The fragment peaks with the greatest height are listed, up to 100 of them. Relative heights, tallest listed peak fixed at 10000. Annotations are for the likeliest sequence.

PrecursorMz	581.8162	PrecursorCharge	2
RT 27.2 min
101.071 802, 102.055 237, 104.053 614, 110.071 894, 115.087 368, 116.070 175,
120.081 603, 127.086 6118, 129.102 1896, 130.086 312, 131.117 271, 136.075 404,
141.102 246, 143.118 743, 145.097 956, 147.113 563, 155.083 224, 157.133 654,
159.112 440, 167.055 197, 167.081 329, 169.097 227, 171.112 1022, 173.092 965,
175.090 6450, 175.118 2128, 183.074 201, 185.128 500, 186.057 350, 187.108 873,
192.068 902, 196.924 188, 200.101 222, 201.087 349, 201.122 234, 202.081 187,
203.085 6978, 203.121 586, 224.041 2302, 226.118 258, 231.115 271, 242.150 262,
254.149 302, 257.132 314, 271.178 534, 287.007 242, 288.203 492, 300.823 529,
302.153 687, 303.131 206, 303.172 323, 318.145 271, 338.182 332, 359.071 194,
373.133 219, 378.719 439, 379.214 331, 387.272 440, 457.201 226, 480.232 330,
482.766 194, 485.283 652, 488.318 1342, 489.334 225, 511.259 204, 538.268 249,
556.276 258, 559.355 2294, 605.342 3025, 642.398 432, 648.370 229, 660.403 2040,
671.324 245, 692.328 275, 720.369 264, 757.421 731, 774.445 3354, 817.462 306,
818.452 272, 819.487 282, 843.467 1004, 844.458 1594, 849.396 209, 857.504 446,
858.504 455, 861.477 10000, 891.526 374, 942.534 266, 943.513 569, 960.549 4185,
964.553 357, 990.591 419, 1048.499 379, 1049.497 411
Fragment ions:
175.118,y1+ +R
288.203,y2+ +I
387.272,y3+ +V
488.318,y4+ +T
559.355,y5+ +A
660.403,y6+ +T
774.445,y7+ +N
861.477,y8+ +S
960.549,y9+ +V
203.085,b2+ +AM
302.153,b3+ +V
271.178,y2-NH3+
642.398,y6-H2O+
757.421,y7-NH3+
378.719,y7-H2O++
379.214,y7-NH3++
843.467,y8-H2O+
844.458,y8-NH3+
942.534,y9-H2O+
943.513,y9-NH3+
175.090,a2+
145.097,TA-CO internal
155.083,TA-H2O internal
159.112,VS-CO internal
169.097,VS-H2O internal
173.092,TA internal
187.108,VS internal
201.122,TV internal
202.081,SN internal
203.121,MV-CO internal
231.115,MV internal
303.131,SNT internal
318.145,MVS internal
104.053,immonium M
Proposed peptide: AMVSNTATVIR (confidence 0.65) or AMVSNTATVLR (confidence 0.30)

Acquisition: Enzyme used for proteolysis: trypsin. Spectra were acquired on Q Exactive HF.